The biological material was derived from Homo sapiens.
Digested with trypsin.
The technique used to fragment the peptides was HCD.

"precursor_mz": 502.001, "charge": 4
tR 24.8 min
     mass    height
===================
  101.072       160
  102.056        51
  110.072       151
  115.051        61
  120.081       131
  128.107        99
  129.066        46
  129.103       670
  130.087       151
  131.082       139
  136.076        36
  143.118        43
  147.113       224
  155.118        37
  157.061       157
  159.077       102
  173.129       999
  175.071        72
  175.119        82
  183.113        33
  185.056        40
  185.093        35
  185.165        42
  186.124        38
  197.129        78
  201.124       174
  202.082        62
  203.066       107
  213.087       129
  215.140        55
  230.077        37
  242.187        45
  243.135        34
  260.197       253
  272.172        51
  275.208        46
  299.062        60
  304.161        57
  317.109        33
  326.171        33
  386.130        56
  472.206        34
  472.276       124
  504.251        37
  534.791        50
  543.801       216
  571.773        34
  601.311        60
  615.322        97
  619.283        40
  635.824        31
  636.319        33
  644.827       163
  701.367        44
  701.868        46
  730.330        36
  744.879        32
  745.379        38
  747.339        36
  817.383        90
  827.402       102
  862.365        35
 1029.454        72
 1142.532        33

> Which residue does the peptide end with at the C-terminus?
That is lysine (K).

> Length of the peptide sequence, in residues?
19 residues in total.

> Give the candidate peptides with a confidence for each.
TVSDNSLSN[+0.9840]SRGEGKPDLK
Confidence in the match: 0.99
Not ruled out: none found

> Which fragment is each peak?
y1 at 147.113, y2 at 260.197, y4 at 472.276, y10++ at 543.801, y11++ at 601.311, y12++ at 644.827, y13++ at 701.367, y14++ at 744.879, b2 at 201.124, y1-H2O at 129.103, y1-NH3 at 130.087, y2-H2O at 242.187, y10-H2O++ at 534.791, y12-H2O++ at 635.824, y12-NH3++ at 636.319, b2-H2O at 183.113, a2 at 173.129, int. SD-CO at 175.071, int. SD-H2O at 185.056, int. PD-CO at 185.093, int. GK at 186.124, int. NS at 202.082, int. SD at 203.066, int. PD at 213.087, int. DN at 230.077, int. SDN at 317.109, int. PDL at 326.171, immonium E at 102.056, y13++ iso1 at 701.868, y14++ iso1 at 745.379

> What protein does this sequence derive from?
Formin-binding protein 1 (FNBP1, Q96RU3), residues 294 to 312.

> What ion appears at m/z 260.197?
mz=260.197; ion=y2; description=the last 2 residues (LK), charge 1+

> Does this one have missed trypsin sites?
Missed cleavage count: 1; located after R11.

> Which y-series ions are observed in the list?
y1, y2, y4, y10, y11, y12, y13 and y14.